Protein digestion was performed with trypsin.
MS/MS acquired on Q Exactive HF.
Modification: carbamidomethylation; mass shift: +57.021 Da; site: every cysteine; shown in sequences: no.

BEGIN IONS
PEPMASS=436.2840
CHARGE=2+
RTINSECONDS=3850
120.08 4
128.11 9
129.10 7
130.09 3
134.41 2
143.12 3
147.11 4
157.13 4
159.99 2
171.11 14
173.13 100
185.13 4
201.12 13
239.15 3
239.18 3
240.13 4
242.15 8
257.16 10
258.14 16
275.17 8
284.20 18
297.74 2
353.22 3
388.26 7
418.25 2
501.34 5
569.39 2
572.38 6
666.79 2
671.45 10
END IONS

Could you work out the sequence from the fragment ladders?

From precursor m/z 436.2840 and charge 2+, the neutral mass comes to 870.553 Da.

y series, C-terminal residue first, counted from water plus a proton (19.018):
y1 147.11: +128.09 = K
y2 275.17: +128.06 = Q
y3 388.26: +113.09 = L/I
y4 501.34: +113.08 = L/I
y5 572.38: +71.04 = A
y6 671.45: +99.07 = V
MH+ - last y ion: 200.11 = a gap, perhaps L/I + S, or T + V

Together the steps give <200.11>VALLQK, with each open stretch written as its mass. Leu and Ile weigh the same, so both are written L.

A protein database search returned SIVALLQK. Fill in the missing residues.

The gap of 200.11 is SI, calculated 200.116.
Total: 870.554 Da calculated, 870.553 Da from the precursor.

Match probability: 0.99
Annotation: 147.11 -> y1; 275.17 -> y2; 388.26 -> y3; 501.34 -> y4; 572.38 -> y5; 671.45 -> y6; 201.12 -> b2; 129.10 -> y1-H2O; 130.09 -> y1-NH3; 257.16 -> y2-H2O; 258.14 -> y2-NH3; 353.22 -> b4-H2O; 173.13 -> a2; 143.12 -> internal-VA-CO; 157.13 -> internal-AL-CO; 171.11 -> internal-VA; 185.13 -> internal-AL; 242.15 -> internal-LQ; 284.20 -> internal-IVA